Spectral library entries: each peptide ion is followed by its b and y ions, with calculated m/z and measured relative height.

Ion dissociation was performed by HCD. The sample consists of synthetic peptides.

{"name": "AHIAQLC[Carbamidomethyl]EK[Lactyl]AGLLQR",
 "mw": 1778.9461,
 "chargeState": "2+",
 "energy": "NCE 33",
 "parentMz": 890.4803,
 "peakList": [[175.119, 0.113, "y1"], [209.103, 1.000, "b2"], [303.178, 0.032, "y2"], [322.187, 0.513, "b3"], [393.224, 0.139, "b4"], [416.262, 0.036, "y3"], [521.283, 0.102, "b5"], [529.346, 0.021, "y4"], [586.367, 0.086, "y5"], [634.367, 0.070, "b6"], [657.404, 0.091, "y6"], [857.520, 0.094, "y7"], [986.563, 0.081, "y8"], [1251.615, 0.021, "b11"]]}

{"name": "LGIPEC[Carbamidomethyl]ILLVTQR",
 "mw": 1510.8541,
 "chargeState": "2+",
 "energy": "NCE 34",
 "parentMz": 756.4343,
 "peakList": [[171.113, 0.109, "b2"], [175.119, 0.296, "y1"], [284.197, 0.034, "b3"], [303.178, 0.055, "y2"], [404.225, 0.304, "y3"], [503.294, 0.327, "y4"], [614.840, 0.309, "y10^2"], [616.378, 0.539, "y5"], [670.323, 0.040, "b6"], [729.462, 0.660, "y6"], [842.546, 0.311, "y7"], [1002.576, 0.706, "y8"], [1131.619, 0.317, "y9"], [1228.672, 1.000, "y10"]]}

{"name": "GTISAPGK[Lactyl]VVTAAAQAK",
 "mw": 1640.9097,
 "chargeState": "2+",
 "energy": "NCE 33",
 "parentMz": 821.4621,
 "peakList": [[147.113, 0.037, "y1"], [159.076, 0.053, "b2"], [218.150, 0.122, "y2"], [346.208, 0.041, "y3"], [359.193, 0.081, "b4"], [417.246, 0.090, "y4"], [488.283, 0.096, "y5"], [559.320, 0.120, "y6"], [606.851, 0.414, "y12^2"], [642.370, 0.052, "y13^2"], [660.367, 0.199, "y7"], [759.436, 0.275, "y8"], [858.504, 0.211, "y9"], [1058.620, 0.077, "y10"], [1115.642, 0.259, "y11"], [1212.695, 1.000, "y12"], [1283.732, 0.078, "y13"], [1370.764, 0.086, "y14"]]}

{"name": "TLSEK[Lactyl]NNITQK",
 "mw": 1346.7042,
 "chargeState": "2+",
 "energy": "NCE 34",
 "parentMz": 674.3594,
 "peakList": [[147.113, 1.000, "y1"], [215.139, 0.607, "b2"], [275.171, 0.211, "y2"], [302.171, 0.145, "b3"], [376.219, 0.471, "y3"], [489.303, 0.196, "y4"], [917.505, 0.329, "y7"], [1133.580, 0.720, "y9"]]}

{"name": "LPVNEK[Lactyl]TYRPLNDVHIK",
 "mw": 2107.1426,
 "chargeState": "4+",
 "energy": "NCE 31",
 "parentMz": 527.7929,
 "peakList": [[147.113, 0.293, "y1"], [199.132, 0.154, "y3^2"], [211.144, 0.270, "b2"], [248.666, 0.322, "y4^2"], [260.197, 0.323, "y2"], [280.164, 0.004, "y7^3"], [306.179, 0.054, "y5^2"], [310.213, 0.069, "b3"], [377.211, 0.040, "b6^2"], [391.880, 0.042, "b9^3"], [397.256, 0.302, "y3"], [424.255, 0.130, "b4"], [427.735, 0.002, "b7^2"], [452.586, 0.028, "y11^3"], [468.269, 0.020, "y8^2"], [496.324, 0.307, "y4"], [509.266, 0.067, "b8^2"], [519.291, 0.166, "y12^3"], [538.282, 0.020, "b13^3"], [546.320, 0.109, "y9^2"], [553.298, 0.115, "b5"], [562.305, 0.007, "y13^3"], [587.317, 0.059, "b9^2"], [600.320, 0.058, "y14^3"], [611.351, 0.208, "y5"], [616.992, 0.005, "b15^3"], [627.851, 0.387, "y10^2"], [633.343, 0.101, "y15^3"], [635.843, 0.024, "b10^2"], [665.693, 0.279, "y16^3"], [678.375, 1.000, "y11^2"], [725.394, 0.054, "y6"], [753.414, 0.065, "b6"], [778.433, 0.225, "y12^2"], [806.920, 0.064, "b13^2"], [842.954, 0.134, "y13^2"], [856.454, 0.011, "b14^2"], [899.976, 0.537, "y14^2"], [924.984, 0.007, "b15^2"], [935.531, 0.064, "y8"], [949.510, 0.177, "y15^2"], [1173.626, 0.020, "b9"], [1270.679, 0.014, "b10"]]}

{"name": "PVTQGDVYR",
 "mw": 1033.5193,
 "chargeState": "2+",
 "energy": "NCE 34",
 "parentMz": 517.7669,
 "peakList": [[175.119, 0.097, "y1"], [197.128, 0.227, "b2"], [298.176, 0.057, "b3"], [338.182, 0.032, "y2"], [369.182, 0.004, "y6^2"], [419.706, 0.012, "y7^2"], [426.235, 0.011, "b4"], [437.251, 0.159, "y3"], [469.241, 0.003, "y8^2"], [483.256, 0.004, "b5"], [552.278, 0.031, "y4"], [598.283, 0.010, "b6"], [609.299, 0.216, "y5"], [737.358, 0.178, "y6"], [838.405, 1.000, "y7"], [937.474, 0.254, "y8"]]}

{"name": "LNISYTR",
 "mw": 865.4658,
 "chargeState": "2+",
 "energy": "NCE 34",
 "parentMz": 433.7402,
 "peakList": [[175.119, 0.351, "y1"], [228.134, 0.543, "b2"], [276.167, 0.088, "y2"], [341.218, 0.016, "b3"], [439.230, 0.321, "y3"], [526.262, 1.000, "y4"], [591.314, 0.007, "b5"], [639.346, 0.785, "y5"], [753.389, 0.545, "y6"]]}

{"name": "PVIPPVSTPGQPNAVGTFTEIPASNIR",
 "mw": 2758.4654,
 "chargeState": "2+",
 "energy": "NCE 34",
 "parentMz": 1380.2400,
 "peakList": [[175.119, 0.290, "y1"], [197.128, 0.776, "b2"], [288.203, 0.214, "y2"], [407.265, 0.158, "b4"], [603.386, 0.176, "b6"], [657.368, 1.000, "y6"], [690.419, 0.150, "b7"], [770.452, 0.333, "y7"], [791.466, 0.184, "b8"], [1225.637, 0.210, "y24^2"], [1305.680, 0.341, "y12"], [1686.881, 0.332, "y16"], [1969.014, 0.181, "y19"]]}